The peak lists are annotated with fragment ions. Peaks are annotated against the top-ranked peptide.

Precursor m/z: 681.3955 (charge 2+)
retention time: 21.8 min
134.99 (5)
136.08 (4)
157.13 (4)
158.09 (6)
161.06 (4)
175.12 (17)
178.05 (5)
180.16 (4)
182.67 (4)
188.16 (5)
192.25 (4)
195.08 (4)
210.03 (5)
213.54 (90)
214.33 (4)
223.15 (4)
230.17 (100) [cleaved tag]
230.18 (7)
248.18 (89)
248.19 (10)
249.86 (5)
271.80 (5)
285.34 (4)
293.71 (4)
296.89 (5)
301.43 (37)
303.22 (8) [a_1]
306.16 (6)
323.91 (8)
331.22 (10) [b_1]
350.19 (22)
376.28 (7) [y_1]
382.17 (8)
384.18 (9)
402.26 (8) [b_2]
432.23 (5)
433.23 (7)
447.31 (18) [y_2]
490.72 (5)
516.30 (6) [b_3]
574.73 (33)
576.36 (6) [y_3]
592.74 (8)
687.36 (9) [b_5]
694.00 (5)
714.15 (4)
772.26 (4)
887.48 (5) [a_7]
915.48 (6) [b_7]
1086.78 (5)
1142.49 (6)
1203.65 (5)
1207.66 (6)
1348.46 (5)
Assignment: (+229.16)-TANGNVEAK(+229.16)
Certainty: highly likely, 90%
Modified residues: a TMT 6/10/11-plex tag on the N-terminus and a TMT 6/10/11-plex tag on K9 | Calculated mass: 1360.7716 Da | Precursor mass error: +3.5 ppm | Explained intensity: 27% | Backbone bonds with an ion: 7 of 8 | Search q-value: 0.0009 | Order not fixed by the main ion series: G4-N5

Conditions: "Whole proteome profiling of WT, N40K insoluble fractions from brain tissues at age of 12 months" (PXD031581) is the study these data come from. Sample source (organism): Mus musculus. Sample conditions: run type: fraction series; material: hippocampus; time: 12 months of age; extract: RIPA-insoluble fraction (8 M urea, 2% SDS); tmt mix: wild type and N40K transgenic; fraction: 34. The digestion used trypsin. The instrument was Q Exactive HF, and the fragmentation method was HCD.